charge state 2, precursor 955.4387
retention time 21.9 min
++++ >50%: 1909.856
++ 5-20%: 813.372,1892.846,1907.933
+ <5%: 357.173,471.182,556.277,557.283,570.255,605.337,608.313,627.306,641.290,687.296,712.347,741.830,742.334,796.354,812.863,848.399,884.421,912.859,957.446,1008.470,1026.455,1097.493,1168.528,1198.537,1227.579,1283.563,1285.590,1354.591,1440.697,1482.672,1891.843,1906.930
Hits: {"VDAAAQADAAADQAAVDAHE": 0.99}
PTMs: none | Calculated mass: 1908.8450 Da | Cleavages seen: 13 of 19 | Measured neutral mass: 1908.863 Da | Order not fixed by the main ion series: V1-D2, A11-Q13, D17-E20
Peak assignments: b4 = 357.173, y4 = 471.182, b6 = 556.277, y5 = 570.255, b7 = 627.306, y6 = 641.290, y15++ = 741.830, b8 = 742.334, b9-NH3 = 796.354, y17++ = 812.863, b9 = 813.372, y18++ = 848.399, b10 = 884.421, y10 = 1026.455, y11 = 1097.493, y12 = 1168.528, b13 = 1198.537, y13 = 1283.563, y14 = 1354.591, y15 = 1482.672, prec = 1909.856

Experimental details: The sample comes from Phytophthora nicotianae. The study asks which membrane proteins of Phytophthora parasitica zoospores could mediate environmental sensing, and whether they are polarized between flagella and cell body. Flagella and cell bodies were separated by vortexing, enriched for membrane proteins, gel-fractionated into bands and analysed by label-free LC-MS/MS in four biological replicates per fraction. Conditions of this sample: material: zoospore flagella membrane fraction; time: zoospore stage; medium: V8 liquid medium, then 2% water agar for 7 days, zoospores released in water; extract: membrane-enriched (Mem-PER), SDS-PAGE gel band in-gel tryptic digest. Protein digestion was performed with trypsin. MS used: timsTOF Pro.